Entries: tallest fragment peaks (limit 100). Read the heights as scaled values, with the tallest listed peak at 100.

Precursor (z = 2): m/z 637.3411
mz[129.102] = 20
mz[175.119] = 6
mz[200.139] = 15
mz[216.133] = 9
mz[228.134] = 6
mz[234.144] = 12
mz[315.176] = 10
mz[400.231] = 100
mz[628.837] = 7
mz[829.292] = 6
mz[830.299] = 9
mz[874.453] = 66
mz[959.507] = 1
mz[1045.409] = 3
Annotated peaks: {"175.119": "y1", "400.231": "y3", "959.507": "y8", "315.176": "b3", "874.453": "b8"}
Sequence: TGRHPLPDPQR
ID confidence: 0.90
Next best: none close
Precursor mass error: -0.8 ppm; Backbone bonds with an ion: 3 of 10; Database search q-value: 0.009; Source protein: 3-mercaptopyruvate sulfurtransferase (sseA, Q88CR2); Protein's organism: Pseudomonas putida; Observed mass: 1272.668 Da

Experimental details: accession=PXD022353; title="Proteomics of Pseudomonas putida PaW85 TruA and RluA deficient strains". The sample was sourced from Pseudomonas putida KT2440. Experimental condition: strain: PaW85 (KT2440 isogenic); material: whole cells; genotype: rluA deletion; medium: M9 glucose + casamino acids; time: mid-log phase. Proteins were digested with trypsin. Mass spectrometer: LTQ Orbitrap XL.